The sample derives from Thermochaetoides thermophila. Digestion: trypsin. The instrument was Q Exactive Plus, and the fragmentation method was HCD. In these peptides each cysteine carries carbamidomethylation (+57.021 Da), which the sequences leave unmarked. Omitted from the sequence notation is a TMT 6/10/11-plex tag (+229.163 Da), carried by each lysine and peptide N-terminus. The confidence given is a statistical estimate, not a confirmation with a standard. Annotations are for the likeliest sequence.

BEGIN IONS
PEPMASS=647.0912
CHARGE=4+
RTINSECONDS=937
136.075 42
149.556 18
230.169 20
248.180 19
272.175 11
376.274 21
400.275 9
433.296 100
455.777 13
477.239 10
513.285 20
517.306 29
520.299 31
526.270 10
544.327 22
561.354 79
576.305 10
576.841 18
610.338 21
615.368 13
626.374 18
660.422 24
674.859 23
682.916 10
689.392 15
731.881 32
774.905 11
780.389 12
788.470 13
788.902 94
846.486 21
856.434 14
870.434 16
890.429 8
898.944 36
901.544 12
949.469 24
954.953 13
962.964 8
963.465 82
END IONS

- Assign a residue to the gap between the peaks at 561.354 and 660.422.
  The step is 99.068; valine (V) has residue mass 99.068 and matches it.

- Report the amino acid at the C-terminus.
  Lysine (K).

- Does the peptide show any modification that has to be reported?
  Negative.

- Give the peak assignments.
  376.27  y1
433.30  y2
561.35  y3
660.42  y4
846.49  y6
513.29  b3
517.31  b5^2
610.34  b7^2
674.86  b8^2
731.88  b9^2
788.90  b10^2
870.43  b11^2
898.94  b12^2
963.47  b13^2
544.33  y3-NH3
780.39  b10-NH3^2
890.43  b12-NH3^2
954.95  b13-NH3^2
136.08  Y immonium
230.17  tag ion

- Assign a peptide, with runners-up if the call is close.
  PADYKGEENNYGEVQGK
Confidence in the match: firm
Other possibilities: n/a

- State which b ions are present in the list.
  b3, b5, b7, b8, b9, b10, b11, b12 and b13.

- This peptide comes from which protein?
  Uncharacterized protein (CTHT_0007020, G0RYK5, Chaetomium thermophilum), residues 211 to 227.